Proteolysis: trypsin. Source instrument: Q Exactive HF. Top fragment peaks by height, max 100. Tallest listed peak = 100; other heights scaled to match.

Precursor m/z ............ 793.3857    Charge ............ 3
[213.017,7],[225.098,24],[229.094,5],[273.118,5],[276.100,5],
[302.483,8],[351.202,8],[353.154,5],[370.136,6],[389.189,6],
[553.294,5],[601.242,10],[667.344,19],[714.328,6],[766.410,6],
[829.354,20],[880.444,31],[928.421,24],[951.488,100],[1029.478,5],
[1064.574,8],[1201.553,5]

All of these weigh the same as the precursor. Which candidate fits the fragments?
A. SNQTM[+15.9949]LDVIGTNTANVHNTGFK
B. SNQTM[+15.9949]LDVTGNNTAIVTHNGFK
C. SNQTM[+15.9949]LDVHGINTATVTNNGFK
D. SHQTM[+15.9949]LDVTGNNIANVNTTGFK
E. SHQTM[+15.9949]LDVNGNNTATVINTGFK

D, i.e. SHQTM[+15.9949]LDVTGNNIANVNTTGFK. Matching the b and y ions to the spectrum gives 1 for A, 1 for B, 4 for C, 14 for D and 7 for E.

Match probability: 0.99
Ions assigned:
| m/z | ion |
|---|---|
| 225.098 | b2+ |
| 229.094 | internal NN |
| 273.118 | internal TGN |
| 351.202 | y3+ |
| 353.154 | b3+ |
| 553.294 | y5+ |
| 601.242 | b5+ |
| 667.344 | y6+ |
| 714.328 | b6+ |
| 766.410 | y7+ |
| 829.354 | b7+ |
| 880.444 | y8+ |
| 928.421 | b8+ |
| 951.488 | y9+ |
| 1029.478 | b9+ |
| 1064.574 | y10+ |